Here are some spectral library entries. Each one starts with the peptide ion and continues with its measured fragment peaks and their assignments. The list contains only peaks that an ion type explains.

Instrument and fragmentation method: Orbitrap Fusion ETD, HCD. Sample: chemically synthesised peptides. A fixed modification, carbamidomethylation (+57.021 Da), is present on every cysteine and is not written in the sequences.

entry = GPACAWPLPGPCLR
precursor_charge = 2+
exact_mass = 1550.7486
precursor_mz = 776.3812
MZ	Relative	Ion
909.4974	100	y8
699.3605	34	y6
1095.5757	22	y9
643.2656	17	b6
615.2698	13	a6
1166.6096	11	y10
457.1861	10	b5
226.1188	7	b3
386.1495	6	b4
767.3823	5	prec-H2O++
812.4437	5	y7
853.4041	5	b8
155.0816	4	b2
175.1192	4	y1
232.0750	3	internal AC
418.1541	3	internal CAW
429.1900	3	a5
329.1271	3	internal PAC
1326.6412	3	y11
Probability: 99%

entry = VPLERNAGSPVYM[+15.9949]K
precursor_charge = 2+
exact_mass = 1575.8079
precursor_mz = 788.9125
MZ	Relative	Ion
756.9117	100	prec-CH4SO++
1120.6106	14	b11
780.4054	10	prec-H2O++ iso1
294.1480	10	y2
924.4897	10	b9
457.2114	10	y3
1283.6749	8	b12
739.3789	8	y13++
779.9051	7	prec-H2O++
653.3327	6	y5
1092.6145	5	a11
393.2136	5	y3-CH4SO
707.3782	5	y13-CH4SO++
560.8106	5	b11++
147.1130	4	y1
642.3420	4	b12++
129.1025	4	y1-H2O
230.1499	4	y2-CH4SO
511.2737	4	b10++
136.0758	4	Imm-Y
1255.6790	3	a12
589.3345	3	y5-CH4SO
780.8966	3	prec-H2O++ iso2
715.8530	3	b13++
779.3741	2	y7-H2O
906.4811	2	b9-H2O
197.1288	2	b2
1256.6641	2	a12 iso1
311.1055	2	internal YM[+15.9949]
896.4899	2	a9
837.4570	2	b8
276.1374	1	y2-H2O
1430.7000	1	b13
Probability: 99%

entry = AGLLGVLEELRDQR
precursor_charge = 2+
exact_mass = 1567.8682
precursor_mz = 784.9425
MZ	Relative	Ion
303.1774	100	y2
1266.7045	74	b12
776.4326	13	prec-NH3++
775.9318	9	prec-H2O++
1041.5306	8	y8-NH3
242.1505	8	b3
175.1194	6	y1
1197.6189	5	y10-NH3
776.9249	5	prec-NH3++ iso1
511.3264	5	b6
928.4471	4	y7-NH3
607.8286	4	y10++
687.3950	4	y5
483.3288	3	a6
816.4311	3	y6
1214.6469	3	y10
285.1667	3	y2-H2O
412.2557	3	b5
1394.7552	3	b13
664.3694	2	y11++
1058.5475	2	y8
384.2606	2	a5
799.4058	2	y6-NH3
286.1504	2	y2-NH3
418.2029	2	y3
753.4505	1	b8
1151.6718	1	b11
Probability: 99%

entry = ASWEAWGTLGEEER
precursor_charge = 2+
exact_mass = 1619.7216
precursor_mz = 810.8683
MZ	Relative	Ion
890.4218	100	y8
1076.5006	72	y9
1147.5382	49	y10
159.0917	34	Imm-W
619.2684	29	y5
327.1449	21	b3-H2O
833.4005	18	y7
732.3514	18	y6
387.1653	15	internal WEA
474.1974	15	b4
316.1290	15	internal WE
1276.5811	14	y11
545.2369	14	b5
527.2230	11	b5-H2O
456.1876	10	b4-H2O
175.1190	9	y1
433.2039	8	y3
872.4075	7	y8-H2O
274.1185	7	internal SW
304.1601	6	y2
345.1568	6	b3
713.3008	5	b6-H2O
403.1611	5	internal SWE
446.2028	5	a4
1058.4978	5	y9-H2O
731.3149	5	b6
517.2398	5	a5
1059.4818	4	b10
562.2464	4	y4
Probability: 99%